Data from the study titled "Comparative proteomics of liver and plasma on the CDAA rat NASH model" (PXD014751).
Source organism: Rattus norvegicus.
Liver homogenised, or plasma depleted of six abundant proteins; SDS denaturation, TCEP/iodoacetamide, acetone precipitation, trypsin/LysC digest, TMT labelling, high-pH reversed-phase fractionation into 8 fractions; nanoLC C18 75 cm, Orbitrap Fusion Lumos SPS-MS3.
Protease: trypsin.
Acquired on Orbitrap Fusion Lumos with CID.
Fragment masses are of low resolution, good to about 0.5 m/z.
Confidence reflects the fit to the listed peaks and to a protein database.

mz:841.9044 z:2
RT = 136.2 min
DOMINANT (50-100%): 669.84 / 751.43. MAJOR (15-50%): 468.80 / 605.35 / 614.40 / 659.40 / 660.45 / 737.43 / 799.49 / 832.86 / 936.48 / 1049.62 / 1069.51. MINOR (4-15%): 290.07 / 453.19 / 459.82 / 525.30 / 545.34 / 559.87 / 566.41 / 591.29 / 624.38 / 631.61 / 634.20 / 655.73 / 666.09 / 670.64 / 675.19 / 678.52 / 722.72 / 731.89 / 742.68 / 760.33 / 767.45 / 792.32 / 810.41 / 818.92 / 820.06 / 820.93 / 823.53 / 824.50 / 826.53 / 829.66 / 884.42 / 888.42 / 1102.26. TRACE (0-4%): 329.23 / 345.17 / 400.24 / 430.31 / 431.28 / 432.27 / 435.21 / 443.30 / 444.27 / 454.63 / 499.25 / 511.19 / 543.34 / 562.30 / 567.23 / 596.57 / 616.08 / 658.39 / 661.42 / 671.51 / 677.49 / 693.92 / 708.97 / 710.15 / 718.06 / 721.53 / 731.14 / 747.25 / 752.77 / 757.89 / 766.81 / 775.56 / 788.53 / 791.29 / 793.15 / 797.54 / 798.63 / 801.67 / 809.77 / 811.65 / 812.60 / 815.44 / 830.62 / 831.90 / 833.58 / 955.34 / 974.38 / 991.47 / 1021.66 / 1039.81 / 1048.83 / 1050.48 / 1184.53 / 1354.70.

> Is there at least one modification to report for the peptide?
Yep: a TMT 6/10/11-plex tag on the N-terminus and carbamidomethylation on C9.

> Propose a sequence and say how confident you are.
[+229.1629]-VAVDGQHIC[+57.0215]EYY
Probability: 0.99

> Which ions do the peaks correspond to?
b(1) at 329.23 | y(2) at 345.17 | b(2) at 400.24 | b(7)^2 at 468.80 | b(8)^2 at 525.30 | b(9)^2 at 605.35 | b(4) at 614.40 | y(4) at 634.20 | b(10)^2 at 669.84 | y(5) at 747.25 | b(11)^2 at 751.43 | b(6) at 799.49 | p-H2O^2 at 832.86 | y(6) at 884.42 | b(7) at 936.48 | a(8) at 1021.66 | b(8) at 1049.62 | b(8) 13C at 1050.48 | y(8) at 1069.51 | y(9) at 1184.53 | y(11) at 1354.70

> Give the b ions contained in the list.
b1, b2, b4, b6, b7, b8, b9, b10 and b11.

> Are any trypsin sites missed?
No site was missed.

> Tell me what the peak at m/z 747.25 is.
The ion y(5) gives the peak at m/z 747.25; it corresponds to the last 5 residues (ICEYY), charge 1+.

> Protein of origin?
Galectin-9 (Lgals9, P97840), residues 318 to 329.